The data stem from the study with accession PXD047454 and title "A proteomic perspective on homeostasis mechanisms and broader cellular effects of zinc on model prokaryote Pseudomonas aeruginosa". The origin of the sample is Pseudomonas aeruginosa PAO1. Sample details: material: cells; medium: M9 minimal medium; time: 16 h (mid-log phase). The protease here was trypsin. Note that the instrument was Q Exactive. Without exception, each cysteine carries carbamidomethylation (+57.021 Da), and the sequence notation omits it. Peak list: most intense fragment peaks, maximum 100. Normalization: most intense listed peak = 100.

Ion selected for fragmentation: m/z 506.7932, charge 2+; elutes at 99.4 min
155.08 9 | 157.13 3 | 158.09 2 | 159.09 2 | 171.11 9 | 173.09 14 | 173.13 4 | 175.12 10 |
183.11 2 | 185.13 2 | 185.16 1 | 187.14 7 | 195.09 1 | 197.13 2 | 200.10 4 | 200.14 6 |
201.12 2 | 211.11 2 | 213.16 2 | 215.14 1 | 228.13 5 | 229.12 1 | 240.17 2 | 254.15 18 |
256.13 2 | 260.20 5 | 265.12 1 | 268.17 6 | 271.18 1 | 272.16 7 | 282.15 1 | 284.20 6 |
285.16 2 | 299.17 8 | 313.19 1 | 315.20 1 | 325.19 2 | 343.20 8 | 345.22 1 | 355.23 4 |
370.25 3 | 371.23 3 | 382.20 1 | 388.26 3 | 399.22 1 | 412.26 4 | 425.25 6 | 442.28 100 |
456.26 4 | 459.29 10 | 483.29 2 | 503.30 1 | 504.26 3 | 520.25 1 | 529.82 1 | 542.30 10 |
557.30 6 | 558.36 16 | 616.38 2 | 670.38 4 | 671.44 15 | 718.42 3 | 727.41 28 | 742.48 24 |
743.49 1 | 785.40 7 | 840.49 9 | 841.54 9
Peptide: ATLGLDPGLR, probability 0.99
Modifications: none; Theoretical neutral mass: 1011.5713 Da; Error: +0.5 ppm; Matched intensity: 53%; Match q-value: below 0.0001; From protein: S1 motif domain-containing protein (PA5201, Q9HTY8); Order taken from the database: A1-T2, G8-L9
Ions assigned:
175.12,y_1
345.22,y_3
442.28,y_4
557.30,y_5
670.38,y_6
727.41,y_7
840.49,y_8
173.09,b_2
343.20,b_4
158.09,y_1-NH3
271.18,y_2-NH3
425.25,y_4-NH3
155.08,b_2-H2O
268.17,b_3-H2O
325.19,b_4-H2O
315.20,a_4
171.11,internal-LG
187.14,internal-TL-CO
197.13,internal-TL-H2O
201.12,internal-LD-CO
215.14,internal-TL
229.12,internal-LD
284.20,internal-LGL
399.22,internal-LGLD
Likely interfering peptide: ATVAIVAQLK (2+), giving y_2 260.20, b_3 272.16, y_3 388.26, y_4 459.29, y_5 558.36, y_6 671.44, y_7 742.48